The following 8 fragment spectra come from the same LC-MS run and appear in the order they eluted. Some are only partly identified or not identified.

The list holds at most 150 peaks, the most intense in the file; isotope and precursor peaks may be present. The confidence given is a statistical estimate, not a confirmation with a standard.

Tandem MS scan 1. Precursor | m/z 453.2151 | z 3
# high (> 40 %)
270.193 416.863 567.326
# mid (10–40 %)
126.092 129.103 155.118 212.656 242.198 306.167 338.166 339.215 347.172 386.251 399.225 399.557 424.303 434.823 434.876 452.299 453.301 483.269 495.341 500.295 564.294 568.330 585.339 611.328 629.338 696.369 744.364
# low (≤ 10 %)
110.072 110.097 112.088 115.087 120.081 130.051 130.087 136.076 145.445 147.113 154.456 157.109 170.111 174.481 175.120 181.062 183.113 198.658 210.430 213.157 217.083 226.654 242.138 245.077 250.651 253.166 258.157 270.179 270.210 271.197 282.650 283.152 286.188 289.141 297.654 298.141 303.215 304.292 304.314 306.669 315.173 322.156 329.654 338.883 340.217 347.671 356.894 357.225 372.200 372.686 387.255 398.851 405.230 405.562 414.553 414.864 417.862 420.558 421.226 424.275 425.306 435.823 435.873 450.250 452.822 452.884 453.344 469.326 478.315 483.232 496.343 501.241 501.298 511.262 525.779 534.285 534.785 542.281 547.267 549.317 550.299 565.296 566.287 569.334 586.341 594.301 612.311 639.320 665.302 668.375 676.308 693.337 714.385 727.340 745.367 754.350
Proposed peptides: {"RLS[Phospho]LDENM[Oxidation]RK": "99%"}
Mods: phosphorylation on S3 and oxidation on M8
Elemental formula: C51H93N18O21PS
Mass error: +1.0 ppm
Backbone bonds with an ion: 6 of 9
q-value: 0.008
Source protein: LIM zinc-binding domain-containing protein (A0A913WS59)
Residues: 466-475
Fragment assignments: immonium R-17 = 112.088, y1-18 = 129.103, y1-17 = 130.087, y1 = 147.113, b3-98^2 = 170.111, b4-98^2 = 226.654, a2 = 242.198, y4-64^2 = 250.651, b2-17 = 253.166, b2 = 270.193, b2 iso1 = 271.197, y4^2 = 282.650, y4^2 iso1 = 283.152, y2-17 = 286.188, y2 = 303.215, y5-64^2 = 315.173, y5-18^2 = 338.166, b3-98 = 339.215, b3-98 iso1 = 340.217, y5^2 = 347.172, y5^2 iso1 = 347.671, y3-64 = 386.251, y3-64 iso1 = 387.255, precursor-98^3 = 420.558, y3 = 450.250, y4-64 = 500.295, y4-64 iso1 = 501.298, y4-17 = 547.267, y4 = 564.294, y4 iso1 = 565.296, b5-98 = 567.326, b5-98 iso1 = 568.330, b5-98 iso2 = 569.334, y5-64 = 629.338, b5 = 665.302, y5-17 = 676.308, y5 = 693.337, b6-98 = 696.369, y6-64 = 744.364, y6-64 iso1 = 745.367

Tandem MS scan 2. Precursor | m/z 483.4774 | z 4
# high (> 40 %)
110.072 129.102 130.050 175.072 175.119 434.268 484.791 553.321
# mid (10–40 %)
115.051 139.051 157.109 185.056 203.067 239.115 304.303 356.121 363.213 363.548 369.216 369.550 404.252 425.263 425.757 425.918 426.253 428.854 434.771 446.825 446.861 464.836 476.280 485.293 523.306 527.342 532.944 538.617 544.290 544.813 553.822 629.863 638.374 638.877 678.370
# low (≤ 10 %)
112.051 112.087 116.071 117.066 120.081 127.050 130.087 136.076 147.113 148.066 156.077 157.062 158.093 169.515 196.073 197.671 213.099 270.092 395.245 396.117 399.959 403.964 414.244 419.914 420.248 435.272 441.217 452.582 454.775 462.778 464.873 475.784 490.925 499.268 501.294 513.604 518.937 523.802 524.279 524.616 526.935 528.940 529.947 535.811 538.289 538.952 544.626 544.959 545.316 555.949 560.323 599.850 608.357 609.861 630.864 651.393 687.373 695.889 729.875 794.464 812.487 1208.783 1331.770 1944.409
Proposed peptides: {"DSGS[Phospho]NDGLHTPSRPVRR": "90%", "DS[Phospho]GSNDGLHTPSRPVRR": "5%"}
The peaks do not settle the modification site.
Mods: phosphorylation on S4
Elemental formula: C74H124N29O30P
Mass error: -0.1 ppm
Backbone bonds with an ion: 8 of 16
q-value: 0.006
Fragment assignments (top candidate): immonium H = 110.072, immonium R-17 = 112.087, y1-18 = 157.109, y1-17 = 158.093, a2 = 175.072, y1 = 175.119, b2-18 = 185.056, b2 = 203.067, HT internal = 239.115, y9^3 = 369.216, y9^3 iso1 = 369.550, y7-18^2 = 425.263, y7-17^2 = 425.757, y11^3 = 425.918, y11^3 iso1 = 426.253, y7^2 = 434.268, y7^2 iso1 = 434.771, y7^2 iso2 = 435.272, y8-18^2 = 475.784, y8-17^2 = 476.280, y4 = 527.342, y9-17^2 = 544.813, y9-17^2 iso1 = 545.316, y9^2 = 553.321, y9^2 iso1 = 553.822, y10^2 = 609.861, y11-17^2 = 629.863, y11^2 = 638.374, y11^2 iso1 = 638.877, y12-17^2 = 687.373, y12^2 = 695.889

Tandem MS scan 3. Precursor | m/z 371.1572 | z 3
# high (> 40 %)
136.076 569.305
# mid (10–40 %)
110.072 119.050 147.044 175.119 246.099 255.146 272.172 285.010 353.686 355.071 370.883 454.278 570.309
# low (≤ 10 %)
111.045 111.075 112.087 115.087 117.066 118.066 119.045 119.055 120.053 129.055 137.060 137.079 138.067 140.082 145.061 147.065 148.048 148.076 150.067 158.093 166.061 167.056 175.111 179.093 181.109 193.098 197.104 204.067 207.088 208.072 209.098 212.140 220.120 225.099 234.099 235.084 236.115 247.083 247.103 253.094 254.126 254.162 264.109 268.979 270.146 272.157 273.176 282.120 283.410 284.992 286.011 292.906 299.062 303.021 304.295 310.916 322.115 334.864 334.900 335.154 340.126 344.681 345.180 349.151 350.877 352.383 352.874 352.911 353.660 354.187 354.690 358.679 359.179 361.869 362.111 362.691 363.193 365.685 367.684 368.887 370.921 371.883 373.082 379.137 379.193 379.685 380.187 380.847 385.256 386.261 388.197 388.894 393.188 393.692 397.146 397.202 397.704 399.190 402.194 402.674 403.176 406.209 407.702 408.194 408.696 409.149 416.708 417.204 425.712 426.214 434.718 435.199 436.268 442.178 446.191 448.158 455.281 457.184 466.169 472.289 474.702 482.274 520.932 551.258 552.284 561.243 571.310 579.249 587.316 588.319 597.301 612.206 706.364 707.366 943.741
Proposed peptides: {"YGSHDS[Phospho]LPR": "90%", "YGS[Phospho]HDSLPR": "5%"}
The peaks do not settle the modification site.
Mods: phosphorylation on S6
Elemental formula: C44H67N14O18P
Mass error: +0.2 ppm
Backbone bonds with an ion: 6 of 8
Source protein: G-protein coupled receptors family 1 profile domain-containing protein (A0A913X7H3)
Residues: 452-460
Fragment assignments (top candidate): immonium H = 110.072, immonium H iso1 = 111.075, immonium R-17 = 112.087, GS-28 internal = 117.066, immonium Y = 136.076, immonium Y iso1 = 137.079, GS internal = 145.061, y1-17 = 158.093, y1 = 175.119, a2 = 193.098, SH-28 internal = 197.104, SH-18 internal = 207.088, SH internal = 225.099, HD internal = 253.094, y2-18 = 254.162, y2-17 = 255.146, GSH-18 internal = 264.109, y2 = 272.172, y2 iso1 = 273.176, GSH internal = 282.120, SHD-18 internal = 322.115, SHD internal = 340.126, y6-98^2 = 353.686, y6-98^2 iso1 = 354.187, y6-98^2 iso2 = 354.690, y3 = 385.256, y3 iso1 = 386.261, GSHD internal = 397.146, y7-98^2 = 397.202, y7-98^2 iso1 = 397.704, y6^2 = 402.674, y6^2 iso1 = 403.176, y8-98^2 = 425.712, y8-98^2 iso1 = 426.214, y7^2 = 446.191, y4-98 = 454.278, y4-98 iso1 = 455.281, y8^2 = 474.702, y5-98 = 569.305, y5-98 iso1 = 570.309, y5-98 iso2 = 571.310, y6-98 = 706.364, y6-98 iso1 = 707.366

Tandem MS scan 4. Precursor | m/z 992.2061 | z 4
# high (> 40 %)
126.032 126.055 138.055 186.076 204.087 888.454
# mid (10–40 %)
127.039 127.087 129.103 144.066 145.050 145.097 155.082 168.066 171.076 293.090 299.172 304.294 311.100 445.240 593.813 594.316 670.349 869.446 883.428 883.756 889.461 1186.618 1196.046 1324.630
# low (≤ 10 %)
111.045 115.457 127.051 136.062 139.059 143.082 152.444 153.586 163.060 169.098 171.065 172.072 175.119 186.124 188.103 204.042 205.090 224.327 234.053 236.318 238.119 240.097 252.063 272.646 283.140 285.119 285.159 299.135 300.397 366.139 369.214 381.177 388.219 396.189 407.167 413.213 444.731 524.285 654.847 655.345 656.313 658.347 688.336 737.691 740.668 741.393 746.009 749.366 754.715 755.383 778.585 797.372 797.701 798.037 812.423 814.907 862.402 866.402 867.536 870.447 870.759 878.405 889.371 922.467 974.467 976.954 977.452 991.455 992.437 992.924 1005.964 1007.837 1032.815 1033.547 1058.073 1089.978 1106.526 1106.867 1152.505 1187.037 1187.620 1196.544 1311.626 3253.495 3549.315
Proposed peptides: unidentified

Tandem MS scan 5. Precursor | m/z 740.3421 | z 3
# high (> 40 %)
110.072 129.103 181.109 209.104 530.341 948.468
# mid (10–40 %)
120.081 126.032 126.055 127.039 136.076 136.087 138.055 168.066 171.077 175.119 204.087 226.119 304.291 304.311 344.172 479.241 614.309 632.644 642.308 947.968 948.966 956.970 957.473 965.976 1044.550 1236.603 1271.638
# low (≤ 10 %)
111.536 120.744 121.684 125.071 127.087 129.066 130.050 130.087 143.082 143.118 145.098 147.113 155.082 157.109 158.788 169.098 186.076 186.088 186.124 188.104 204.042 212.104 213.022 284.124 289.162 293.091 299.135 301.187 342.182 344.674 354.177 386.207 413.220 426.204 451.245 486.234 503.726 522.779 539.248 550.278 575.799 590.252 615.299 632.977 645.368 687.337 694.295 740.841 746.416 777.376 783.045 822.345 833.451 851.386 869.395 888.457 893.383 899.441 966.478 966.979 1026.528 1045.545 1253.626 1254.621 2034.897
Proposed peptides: {"HAPPFHYSS[Phospho]APNSTDKLNR": "60%", "HAPPFHYS[Phospho]SAPNSTDKLNR": "40%"}
The peaks do not settle the modification site.
Fragment assignments (top candidate): immonium H = 110.072, immonium F = 120.081, immonium Y = 136.076, y1-18 = 157.109, AP internal = 169.098, y1 = 175.119, a2 = 181.109, b2 = 209.104, PN internal = 212.104, y2 = 289.162, PNS internal = 299.135, PPF internal = 342.182, b6^2 = 344.172, b6^2 iso1 = 344.674, APPF internal = 413.220, PPFH internal = 479.241, b9-98^2 = 503.726, y9^2 = 522.779, y4 = 530.341, b10-98^2 = 539.248, b5 = 550.278, PPFHY internal = 642.308, y5 = 645.368, b6 = 687.337, y6 = 746.416, y7 = 833.451, y17-98^2 = 956.970, y17-98^2 iso1 = 957.473, y9-18 = 1026.528, y9 = 1044.550, y9 iso1 = 1045.545, y12-98 = 1271.638

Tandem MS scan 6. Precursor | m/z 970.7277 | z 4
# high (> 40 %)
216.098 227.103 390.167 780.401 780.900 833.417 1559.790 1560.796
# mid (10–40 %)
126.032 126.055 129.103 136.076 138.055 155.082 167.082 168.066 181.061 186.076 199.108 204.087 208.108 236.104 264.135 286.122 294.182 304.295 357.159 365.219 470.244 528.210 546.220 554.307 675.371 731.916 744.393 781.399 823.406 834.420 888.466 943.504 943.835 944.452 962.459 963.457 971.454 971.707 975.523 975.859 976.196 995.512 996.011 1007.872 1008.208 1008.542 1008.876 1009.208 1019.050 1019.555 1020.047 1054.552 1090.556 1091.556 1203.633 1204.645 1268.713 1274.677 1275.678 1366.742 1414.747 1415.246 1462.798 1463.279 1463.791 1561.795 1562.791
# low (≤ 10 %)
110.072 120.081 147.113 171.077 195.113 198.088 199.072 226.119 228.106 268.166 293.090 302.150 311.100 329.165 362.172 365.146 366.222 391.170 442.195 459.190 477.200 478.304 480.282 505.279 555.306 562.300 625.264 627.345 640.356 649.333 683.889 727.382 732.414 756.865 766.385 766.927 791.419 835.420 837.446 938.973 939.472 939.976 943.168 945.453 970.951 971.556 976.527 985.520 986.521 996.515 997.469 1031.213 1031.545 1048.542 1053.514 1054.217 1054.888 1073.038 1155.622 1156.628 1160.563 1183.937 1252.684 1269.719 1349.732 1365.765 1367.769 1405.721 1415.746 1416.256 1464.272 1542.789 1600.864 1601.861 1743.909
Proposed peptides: {"SQPEYSS[Phospho]PPPPSRPGQAPPVALPGMAIKEPSSGPNFK": "65%", "SQPEYS[Phospho]SPPPPSRPGQAPPVALPGMAIKEPSSGPNFK": "20%", "SQPEYSSPPPPS[Phospho]RPGQAPPVALPGMAIKEPSSGPNFK": "10%", "SQPEY[Phospho]SSPPPPSRPGQAPPVALPGMAIKEPSSGPNFK": "5%"}
The peaks do not settle the modification site.
Fragment assignments (top candidate): immonium F = 120.081, y1-18 = 129.103, immonium Y = 136.076, y1 = 147.113, b2-18 = 198.088, b2-17 = 199.072, b2 = 216.098, PVA internal = 268.166, PGM internal = 286.122, y2 = 294.182, PGMA internal = 357.159, APPV internal = 365.219, APPV internal iso1 = 366.222, PEY internal = 390.167, PEY internal iso1 = 391.170, b4 = 442.195, PGMAI internal = 470.244, PEYS internal = 477.200, PPVAL internal = 478.304, y4 = 505.279, y5 = 562.300, y6 = 649.333, y15^2 = 780.401, y15^2 iso1 = 780.900, y15^2 iso2 = 781.399, y8 = 833.417, y8 iso1 = 834.420, y8 iso2 = 835.420, y28^3 = 943.168, y28^3 iso1 = 943.504, y28^3 iso2 = 943.835, y9-18 = 944.452, y9-18 iso1 = 945.453, y9 = 962.459, y9 iso1 = 963.457, y29^3 = 975.523, y29^3 iso1 = 975.859, y29^3 iso2 = 976.196, y29^3 iso3 = 976.527, y30^3 = 1007.872, y30^3 iso1 = 1008.208, y30^3 iso2 = 1008.542, y30^3 iso3 = 1008.876, y20^2 = 1019.050, y20^2 iso1 = 1019.555, y10 = 1090.556, y10 iso1 = 1091.556, y11 = 1203.633, y11 iso1 = 1204.645, y12 = 1274.677, y12 iso1 = 1275.678, y13 = 1405.721, y15 = 1559.790, y15 iso1 = 1560.796, y15 iso2 = 1561.795, y15 iso3 = 1562.791, y17 = 1743.909

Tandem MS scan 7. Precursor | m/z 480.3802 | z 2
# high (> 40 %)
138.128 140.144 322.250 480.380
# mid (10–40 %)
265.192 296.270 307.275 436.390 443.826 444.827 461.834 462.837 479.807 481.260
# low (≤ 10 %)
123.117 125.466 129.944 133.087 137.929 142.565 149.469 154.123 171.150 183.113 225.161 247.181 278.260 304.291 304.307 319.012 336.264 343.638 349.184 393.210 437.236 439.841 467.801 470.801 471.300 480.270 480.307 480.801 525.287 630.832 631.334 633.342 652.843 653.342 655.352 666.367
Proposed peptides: unassigned

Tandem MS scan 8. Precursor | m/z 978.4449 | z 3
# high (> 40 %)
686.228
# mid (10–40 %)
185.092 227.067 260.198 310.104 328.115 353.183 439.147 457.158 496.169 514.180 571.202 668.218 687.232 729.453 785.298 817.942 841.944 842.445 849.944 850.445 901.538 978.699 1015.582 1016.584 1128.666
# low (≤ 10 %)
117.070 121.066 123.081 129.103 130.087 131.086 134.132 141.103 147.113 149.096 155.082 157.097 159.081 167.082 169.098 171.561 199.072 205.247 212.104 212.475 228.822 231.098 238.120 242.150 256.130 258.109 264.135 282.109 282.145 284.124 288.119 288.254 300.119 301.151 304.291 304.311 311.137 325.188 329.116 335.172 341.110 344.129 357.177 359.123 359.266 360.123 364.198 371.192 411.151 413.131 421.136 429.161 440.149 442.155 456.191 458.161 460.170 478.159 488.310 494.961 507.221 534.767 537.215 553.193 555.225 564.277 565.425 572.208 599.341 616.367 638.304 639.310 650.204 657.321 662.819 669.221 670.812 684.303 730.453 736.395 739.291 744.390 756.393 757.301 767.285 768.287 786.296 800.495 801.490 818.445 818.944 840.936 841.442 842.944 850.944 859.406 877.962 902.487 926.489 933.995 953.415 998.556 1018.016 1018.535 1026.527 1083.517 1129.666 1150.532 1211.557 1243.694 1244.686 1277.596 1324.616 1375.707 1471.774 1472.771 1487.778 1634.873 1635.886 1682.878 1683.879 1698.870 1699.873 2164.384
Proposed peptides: {"[Acetyl]-S[Phospho]DTEGGDVPSPAPGGPM[Oxidation]DINTALQEVLK": "55%", "[Acetyl]-SDT[Phospho]EGGDVPSPAPGGPM[Oxidation]DINTALQEVLK": "30%", "[Acetyl]-S[Phospho]DTEGGDVPSPAP[Oxidation]GGPMDINTALQEVLK": "15%"}
The peaks do not settle the modification site.
Source protein: 40S ribosomal protein S12 (A0A913WST4)
Residues: 2-29
Fragment assignments (top candidate): y1-18 = 129.103, y1-17 = 130.087, PA-28 internal = 141.103, y1 = 147.113, PG internal = 155.082, PS-28 internal = 157.097, PS-18 internal = 167.082, PA internal = 169.098, PS internal = 185.092, PGG internal = 212.104, b2-98 = 227.067, TE internal = 231.098, SPA-18 internal = 238.120, LQ internal = 242.150, SPA internal = 256.130, QE internal = 258.109, y2 = 260.198, PSP-18 internal = 264.135, PSP internal = 282.145, TEG internal = 288.119, b3-98 = 328.115, b3-98 iso1 = 329.116, PSPA internal = 353.183, QEV internal = 357.177, EGGD internal = 359.123, y3 = 359.266, PM[Oxidation]D internal = 360.123, LQE internal = 371.192, PGGPM[Oxidation] internal = 456.191, b4-98 = 457.158, b4-98 iso1 = 458.161, y4 = 488.310, b5-98 = 514.180, b6-98 = 571.202, b6-98 iso1 = 572.208, y5-17 = 599.341, y5 = 616.367, b7-98 = 686.228, b7-98 iso1 = 687.232, y6 = 729.453, y6 iso1 = 730.453, y13^2 = 744.390, b8-98 = 785.298, b8-98 iso1 = 786.296, y7 = 800.495, y16-64^2 = 817.942, y16-64^2 iso1 = 818.445, y16-64^2 iso2 = 818.944, y16-18^2 = 840.936, y16-18^2 iso1 = 841.442, y16^2 = 849.944, y16^2 iso1 = 850.445, y16^2 iso2 = 850.944, y8 = 901.538, y18^2 = 933.995, y9-17 = 998.556, y9 = 1015.582, y9 iso1 = 1016.584, y10 = 1128.666, y10 iso1 = 1129.666, y11 = 1243.694, y13 = 1487.778, y16-64 = 1634.873, y16-64 iso1 = 1635.886, y16 = 1698.870, y16 iso1 = 1699.873

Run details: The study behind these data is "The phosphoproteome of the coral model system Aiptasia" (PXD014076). The biological source of the sample is Exaiptasia diaphana. Proteins were proteolysed with trypsin. Fragmentation type: HCD.